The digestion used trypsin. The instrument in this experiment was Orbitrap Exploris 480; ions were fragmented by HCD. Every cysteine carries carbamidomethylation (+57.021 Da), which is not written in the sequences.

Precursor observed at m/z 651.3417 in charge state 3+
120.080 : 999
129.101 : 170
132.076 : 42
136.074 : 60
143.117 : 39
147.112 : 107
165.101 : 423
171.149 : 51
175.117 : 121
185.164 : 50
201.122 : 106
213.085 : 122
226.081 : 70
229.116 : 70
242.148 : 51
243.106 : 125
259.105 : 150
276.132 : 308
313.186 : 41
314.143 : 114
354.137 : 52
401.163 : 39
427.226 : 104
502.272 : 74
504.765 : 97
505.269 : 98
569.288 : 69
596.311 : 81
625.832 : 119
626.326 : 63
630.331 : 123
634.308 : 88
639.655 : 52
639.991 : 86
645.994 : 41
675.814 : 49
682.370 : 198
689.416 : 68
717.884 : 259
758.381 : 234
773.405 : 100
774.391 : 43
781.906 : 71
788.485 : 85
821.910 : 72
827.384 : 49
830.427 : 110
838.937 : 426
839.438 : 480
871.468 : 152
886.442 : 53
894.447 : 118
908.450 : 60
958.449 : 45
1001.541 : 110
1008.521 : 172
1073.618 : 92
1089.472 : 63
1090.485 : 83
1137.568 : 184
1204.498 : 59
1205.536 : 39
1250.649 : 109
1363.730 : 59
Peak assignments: 120.08 -> imm F, 175.12 -> y1, 242.15 -> LQ internal, 243.11 -> QN internal, 259.11 -> b2-NH3, 276.13 -> b2, 313.19 -> QAL internal, 314.14 -> NQA internal, 427.23 -> NQAL internal, 502.27 -> y4, 504.77 -> y8(2+), 505.27 -> y8(2+)+i, 569.29 -> y9(2+), 625.83 -> y10(2+), 630.33 -> y5, 682.37 -> y11(2+), 717.88 -> y12(2+), 758.38 -> y6, 773.41 -> y13-NH3(2+), 781.91 -> y13(2+), 830.43 -> y14-NH3(2+), 838.94 -> y14(2+), 839.44 -> y14(2+)+i, 871.47 -> y7, 894.45 -> y15-NH3(2+), 1008.52 -> y8, 1137.57 -> y9, 1250.65 -> y10, 1363.73 -> y11
Peptide: FQNQALIEHLQQAQQR
How sure: 99%
Modifications: none; Formula: C84H134N28O26; Calculated monoisotopic mass: 1951.0024 Da; Error: +0.4 ppm; Bond coverage: 12 of 15; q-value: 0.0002; Residues whose order the peaks leave open: F1-Q2, A13-Q15